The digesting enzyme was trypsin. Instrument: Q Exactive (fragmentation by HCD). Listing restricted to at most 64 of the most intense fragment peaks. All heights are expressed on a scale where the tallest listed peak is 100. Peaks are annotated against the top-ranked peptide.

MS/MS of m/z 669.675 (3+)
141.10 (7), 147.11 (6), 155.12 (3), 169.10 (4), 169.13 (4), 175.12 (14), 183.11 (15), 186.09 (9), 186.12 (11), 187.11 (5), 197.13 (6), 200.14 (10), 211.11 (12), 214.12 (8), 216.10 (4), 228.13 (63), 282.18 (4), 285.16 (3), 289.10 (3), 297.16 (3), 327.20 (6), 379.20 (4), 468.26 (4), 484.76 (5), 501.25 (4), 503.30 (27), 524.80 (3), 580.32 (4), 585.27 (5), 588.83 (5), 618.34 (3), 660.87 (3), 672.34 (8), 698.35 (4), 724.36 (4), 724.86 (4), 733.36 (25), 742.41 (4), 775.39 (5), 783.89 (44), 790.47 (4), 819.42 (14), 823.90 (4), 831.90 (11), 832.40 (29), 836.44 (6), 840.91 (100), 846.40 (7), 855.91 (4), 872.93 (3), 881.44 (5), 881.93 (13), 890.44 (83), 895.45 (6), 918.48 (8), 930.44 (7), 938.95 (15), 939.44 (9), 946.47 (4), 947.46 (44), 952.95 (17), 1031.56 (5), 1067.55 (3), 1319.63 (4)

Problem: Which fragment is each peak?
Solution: 175.12 [y1] | 503.30 [y4] | 618.34 [y5] | 836.44 [y7] | 468.26 [y8(2+)] | 524.80 [y9(2+)] | 588.83 [y10(2+)] | 733.36 [y12(2+)] | 783.89 [y13(2+)] | 840.91 [y14(2+)] | 890.44 [y15(2+)] | 947.46 [y16(2+)] | 228.13 [b2] | 327.20 [b3] | 672.34 [y6-NH3] | 819.42 [y7-NH3] | 918.48 [y8-NH3] | 1031.56 [y9-NH3] | 580.32 [y10-NH3(2+)] | 724.36 [y12-H2O(2+)] | 831.90 [y14-H2O(2+)] | 832.40 [y14-NH3(2+)] | 881.44 [y15-H2O(2+)] | 881.93 [y15-NH3(2+)] | 938.95 [y16-NH3(2+)] | 211.11 [b2-NH3] | 200.14 [a2] | 186.12 [NV-CO internal] | 214.12 [NV internal] | 216.10 [NT internal] | 289.10 [C[Carbamidomethyl]Q internal] | 501.25 [C[Carbamidomethyl]QLV internal] | 724.86 [y12-H2O(2+) M+1]

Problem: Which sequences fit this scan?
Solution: INVNTEC[Carbamidomethyl]QLVFADATRR
Match probability: 0.99

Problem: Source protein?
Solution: Fructose-1,6-bisphosphate aldolase, class II (fba, E6MI11, Pseudoramibacter alactolyticus), residues 233 to 249.

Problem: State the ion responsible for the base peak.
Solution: m/z 840.91 corresponds to y14(2+), i.e. the last 14 residues (NTECQLVFADATRR), charge 2+.

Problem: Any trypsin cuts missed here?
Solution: The peptide has 1, after R16.